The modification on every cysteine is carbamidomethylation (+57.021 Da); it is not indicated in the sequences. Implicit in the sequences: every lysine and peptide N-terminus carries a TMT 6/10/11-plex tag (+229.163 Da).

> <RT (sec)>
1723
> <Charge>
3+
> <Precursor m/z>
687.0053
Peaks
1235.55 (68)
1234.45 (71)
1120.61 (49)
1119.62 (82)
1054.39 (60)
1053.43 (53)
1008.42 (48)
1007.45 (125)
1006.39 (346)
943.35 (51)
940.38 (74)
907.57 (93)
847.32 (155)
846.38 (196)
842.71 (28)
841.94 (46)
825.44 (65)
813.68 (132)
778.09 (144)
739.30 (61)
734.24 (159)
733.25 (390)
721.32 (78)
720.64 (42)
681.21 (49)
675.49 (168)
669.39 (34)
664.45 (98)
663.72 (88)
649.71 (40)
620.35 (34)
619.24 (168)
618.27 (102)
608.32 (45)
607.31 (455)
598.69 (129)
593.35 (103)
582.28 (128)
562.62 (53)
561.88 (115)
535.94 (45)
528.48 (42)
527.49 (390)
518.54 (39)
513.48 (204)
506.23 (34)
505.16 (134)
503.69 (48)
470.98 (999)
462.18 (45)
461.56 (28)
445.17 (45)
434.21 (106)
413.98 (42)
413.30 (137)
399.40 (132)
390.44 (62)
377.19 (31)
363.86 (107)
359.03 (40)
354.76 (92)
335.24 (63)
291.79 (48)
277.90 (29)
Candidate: SQHSGVDICINNAGMAR 0.99
Mods: only the fixed ones | Error: +0.1 ppm | Share of listed intensity explained: 74% | Organism: Mus musculus | Order not shown by the fragments: S1-Q2, A16-R17
Ions assigned: b3++ at 291.79, b4++ at 335.24, b5++ at 363.86, y3 at 377.19, b6++ at 413.30, y4 at 434.21, b2 at 445.17, b7++ at 470.98, y9++ at 503.69, y5 at 505.16, y5 iso1 at 506.23, b8++ at 527.49, b3 at 582.28, b9-NH3++ or b9-H2O++ at 598.69, b9++ at 607.31, y11++ at 618.27, y6 at 619.24, y6 iso1 at 620.35, b10++ at 663.72, b4 at 669.39, y7 at 733.25, y7 iso1 at 734.24, y14++ at 739.30, b12++ at 778.09, b13++ at 813.68, b6 at 825.44, b14++ at 841.94, y8 at 846.38, b15++ at 907.57, b7 at 940.38, y9 at 1006.39, y9 iso1 at 1007.45, b8 at 1053.43, y10 at 1119.62, y10 iso1 at 1120.61, y11 at 1234.45, y11 iso1 at 1235.55

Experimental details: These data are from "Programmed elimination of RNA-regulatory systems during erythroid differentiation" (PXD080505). Species in the dataset: Homo sapiens and Mus musculus. Conditions of this sample: material: sorted blood reticulocytes; method: TMT multiplexed, SPS-MS3 with FAIMS; fraction: BPRP fraction 12. Protease used: trypsin. The data were collected using CID fragmentation. Fragment tolerance: 0.5 m/z.